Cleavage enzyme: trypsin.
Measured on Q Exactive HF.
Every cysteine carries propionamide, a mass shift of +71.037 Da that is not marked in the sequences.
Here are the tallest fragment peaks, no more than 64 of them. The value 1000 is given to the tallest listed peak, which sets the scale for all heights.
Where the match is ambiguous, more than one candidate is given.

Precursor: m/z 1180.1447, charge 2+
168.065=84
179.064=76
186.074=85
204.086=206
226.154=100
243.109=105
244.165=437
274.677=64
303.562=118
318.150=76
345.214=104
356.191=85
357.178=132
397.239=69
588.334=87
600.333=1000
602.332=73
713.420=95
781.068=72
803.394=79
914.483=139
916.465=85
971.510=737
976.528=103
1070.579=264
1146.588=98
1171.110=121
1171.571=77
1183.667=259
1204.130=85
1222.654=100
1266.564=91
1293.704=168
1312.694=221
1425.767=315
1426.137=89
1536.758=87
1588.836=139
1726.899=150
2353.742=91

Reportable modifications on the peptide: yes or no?
No modifications to list.

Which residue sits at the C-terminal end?
Residue: lysine (K).

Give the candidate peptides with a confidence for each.
ILTSLDQYLELVGNSLPGTTPK - confident

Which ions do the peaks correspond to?
y2-H2O: 226.15
y2: 244.17
y3: 345.21
b4-H2O: 397.24
y6: 600.33
y7: 713.42
y9: 914.48
y17^2: 916.47
y10: 971.51
y11: 1070.58
parent-H2O^2: 1171.11
y12: 1183.67
y13: 1312.69
y14: 1425.77
y15: 1588.84

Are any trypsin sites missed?
None were missed.

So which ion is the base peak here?
m/z 600.333: y6, the last 6 residues (PGTTPK), charge 1+.

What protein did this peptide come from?
Protein Niban 2 (NIBAN2, A0AAA9RW37), residues 264 to 285.

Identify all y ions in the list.
y2, y3, y6, y7, y9, y10, y11, y12, y13, y14, y15 and y17.